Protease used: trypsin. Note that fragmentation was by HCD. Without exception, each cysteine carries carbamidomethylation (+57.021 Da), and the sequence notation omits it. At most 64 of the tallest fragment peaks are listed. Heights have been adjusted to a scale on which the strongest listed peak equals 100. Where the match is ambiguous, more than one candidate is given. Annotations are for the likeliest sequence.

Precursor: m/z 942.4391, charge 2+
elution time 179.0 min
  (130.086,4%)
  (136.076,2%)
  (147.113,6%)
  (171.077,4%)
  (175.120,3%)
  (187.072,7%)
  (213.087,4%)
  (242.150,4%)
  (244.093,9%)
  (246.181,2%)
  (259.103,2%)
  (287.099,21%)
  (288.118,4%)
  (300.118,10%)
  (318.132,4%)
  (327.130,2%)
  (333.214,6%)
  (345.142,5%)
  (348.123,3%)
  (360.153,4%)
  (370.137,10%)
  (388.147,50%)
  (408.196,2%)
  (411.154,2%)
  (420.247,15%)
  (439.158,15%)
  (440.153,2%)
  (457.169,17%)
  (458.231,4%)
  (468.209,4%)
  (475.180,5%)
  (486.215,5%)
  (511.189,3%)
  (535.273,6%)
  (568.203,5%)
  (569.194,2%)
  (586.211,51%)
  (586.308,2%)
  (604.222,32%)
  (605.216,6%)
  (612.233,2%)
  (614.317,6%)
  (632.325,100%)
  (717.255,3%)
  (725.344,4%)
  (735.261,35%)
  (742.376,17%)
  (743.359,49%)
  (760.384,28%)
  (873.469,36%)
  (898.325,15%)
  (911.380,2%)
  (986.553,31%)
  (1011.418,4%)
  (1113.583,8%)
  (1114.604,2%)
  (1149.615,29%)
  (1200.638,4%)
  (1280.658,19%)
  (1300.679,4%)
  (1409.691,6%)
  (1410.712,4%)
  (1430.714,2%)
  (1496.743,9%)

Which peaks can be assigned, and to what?
- y1 +K, 147.113
- y2 +V, 246.181
- y3 +S, 333.214
- y4 +S, 420.247
- y5 +D, 535.273
- y6 +P, 632.325
- y7 +Q, 760.384
- y8 +I, 873.469
- y9 +L, 986.553
- y10 +Y, 1149.615
- y11 +M, 1280.658
- y12 +E, 1409.691
- y13 +S, 1496.743
- b3 +(carb)-GGE, 287.099
- b4 +T, 388.147
- b5 +S, 475.180
- b6 +E, 604.222
- b7 +M, 735.261
- b8 +Y, 898.325
- b9 +L, 1011.418
- y1-NH3, 130.086
- y6-H2O, 614.317
- y7-H2O, 742.376
- y7-NH3, 743.359
- b4-H2O, 370.137
- b5-H2O, 457.169
- b6-H2O, 586.211
- b7-H2O, 717.255
- a3, 259.103
- a4, 360.153
- GE internal, 187.072
- PD internal, 213.087
- IQ internal, 242.150
- GET internal, 288.118
- PDS internal, 300.118
- ETS internal, 318.132
- SEM internal, 348.123
- MYL internal, 408.196
- SEMY internal, 511.189
- imm. Y, 136.076

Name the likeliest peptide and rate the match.
  (carb)-GGETSEMYLIQPDSSVK | 99%

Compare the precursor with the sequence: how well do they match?
Calculation gives m/z 942.4382, hence an error of +0.9 ppm.

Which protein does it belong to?
Fibrinogen beta chain (FGB, P02675), residues 248 to 264.

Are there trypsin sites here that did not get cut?
Missed sites: 0.

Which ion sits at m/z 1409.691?
What appears at m/z 1409.691 is y12, namely the last 12 residues (EMYLIQPDSSVK), charge 1+.